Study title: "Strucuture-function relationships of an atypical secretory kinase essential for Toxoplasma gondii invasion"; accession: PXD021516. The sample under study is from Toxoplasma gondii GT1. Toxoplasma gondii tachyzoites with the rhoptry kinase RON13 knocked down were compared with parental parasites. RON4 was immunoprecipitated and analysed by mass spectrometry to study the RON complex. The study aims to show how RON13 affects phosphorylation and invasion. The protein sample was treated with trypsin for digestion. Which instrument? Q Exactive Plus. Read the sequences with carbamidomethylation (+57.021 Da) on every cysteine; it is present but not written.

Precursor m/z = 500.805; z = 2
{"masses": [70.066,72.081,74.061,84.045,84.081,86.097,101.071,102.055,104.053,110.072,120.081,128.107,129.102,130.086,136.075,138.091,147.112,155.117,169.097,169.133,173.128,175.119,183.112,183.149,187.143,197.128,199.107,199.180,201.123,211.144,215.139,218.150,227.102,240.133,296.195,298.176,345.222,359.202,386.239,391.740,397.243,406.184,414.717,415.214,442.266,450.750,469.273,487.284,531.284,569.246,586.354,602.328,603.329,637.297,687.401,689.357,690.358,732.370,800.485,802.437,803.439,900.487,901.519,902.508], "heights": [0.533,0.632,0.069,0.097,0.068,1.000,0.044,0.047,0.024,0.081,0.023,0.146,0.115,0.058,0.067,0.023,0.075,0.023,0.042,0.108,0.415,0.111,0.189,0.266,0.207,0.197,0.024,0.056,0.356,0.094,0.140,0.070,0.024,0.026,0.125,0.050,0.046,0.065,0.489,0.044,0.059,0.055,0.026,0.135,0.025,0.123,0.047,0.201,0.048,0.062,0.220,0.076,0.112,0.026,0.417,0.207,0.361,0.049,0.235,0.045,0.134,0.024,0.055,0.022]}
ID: VTLTVTPAAK
P(correct): 0.99
Other candidates: none
Theoretical neutral mass: 999.5964 Da; Cleavages seen: 7 of 9; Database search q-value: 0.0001; Source protein: Creatinase domain-containing protein (TGGT1_261600, S7UYL7); Species: Toxoplasma gondii; Observed mass: 999.595 Da; Residues the ladder does not order: V1-T2, P7-A8
Fragment ions: y1 = 147.112; y2 = 218.150; y4 = 386.239; y5 = 487.284; y6 = 586.354; y7 = 687.401; y8 = 800.485; b2 = 201.123; y1-H2O = 129.102; y1-NH3 = 130.086; y5-H2O = 469.273; y8-H2O(2+) = 391.740; y9-H2O(2+) = 442.266; b2-H2O = 183.112; b3-H2O = 296.195; b4-H2O = 397.243; a2 = 173.128; int. PA = 169.097; int. TL-CO = 187.143; int. TL-H2O = 197.128; int. TP = 199.107; int. TL = 215.139; int. PAA = 240.133; int. VTP = 298.176; immonium P = 70.066; immonium V = 72.081; immonium T = 74.061; immonium K-NH3 = 84.081; immonium L/I = 86.097